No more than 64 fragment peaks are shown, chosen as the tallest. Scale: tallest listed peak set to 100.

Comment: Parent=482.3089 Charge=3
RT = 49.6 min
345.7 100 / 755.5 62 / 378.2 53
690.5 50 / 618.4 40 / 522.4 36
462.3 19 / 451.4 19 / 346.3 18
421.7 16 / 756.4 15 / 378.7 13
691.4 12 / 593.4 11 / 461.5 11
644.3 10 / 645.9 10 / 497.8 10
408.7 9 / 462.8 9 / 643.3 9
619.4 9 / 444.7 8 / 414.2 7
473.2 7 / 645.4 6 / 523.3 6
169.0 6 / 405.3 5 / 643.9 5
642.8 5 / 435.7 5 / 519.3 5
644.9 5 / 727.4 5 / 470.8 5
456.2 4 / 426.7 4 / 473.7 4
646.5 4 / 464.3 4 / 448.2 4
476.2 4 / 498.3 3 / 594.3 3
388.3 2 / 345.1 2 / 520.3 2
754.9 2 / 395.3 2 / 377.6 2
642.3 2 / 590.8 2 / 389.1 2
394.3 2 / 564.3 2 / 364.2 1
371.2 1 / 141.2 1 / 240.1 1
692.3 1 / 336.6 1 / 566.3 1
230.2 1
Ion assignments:
451.4 → y1 +K[TMTpro]
522.4 → y2 +A
593.4 → y3 +A
690.5 → y4 +P
345.7 → y4^2
414.2 → y5^2 +H
519.3 → b2 +[TMTpro]-TL
618.4 → b3 +V
755.5 → b4 +H
378.7 → b4^2
426.7 → b5^2 +P
462.3 → b6^2 +A
497.8 → b7^2 +A
520.3 → b2 M+1
523.3 → y2 M+1
594.3 → y3 M+1
619.4 → b3 M+1
691.4 → y4 M+1
756.4 → b4 M+1
Hits:
* [TMTpro]-TLVHPAAK[TMTpro], 0.99
Mods: a TMTpro tag on the N-terminus and a TMTpro tag on K8; Molecular formula: C54[13C]14H115N13[15N]4O16; Precursor mass error: -0.7 ppm; Explained intensity: 62%; Bonds covered: 6 of 7; Taxon: Streptomyces formicae; Residues the ladder does not order: T1-L2

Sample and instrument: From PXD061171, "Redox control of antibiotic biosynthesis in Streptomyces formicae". Derived from Streptomyces formicae. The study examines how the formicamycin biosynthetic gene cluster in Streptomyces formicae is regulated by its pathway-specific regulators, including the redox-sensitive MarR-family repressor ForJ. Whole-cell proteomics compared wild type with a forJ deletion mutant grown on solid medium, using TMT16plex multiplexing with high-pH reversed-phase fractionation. Sample conditions: material: whole-cell biomass; medium: SFM agar; time: 5 days growth. For digestion, trypsin was used. Fragment spectra were generated by CID and measured on Orbitrap Eclipse. Fragments were measured at unit resolution, so match them within 0.5 m/z.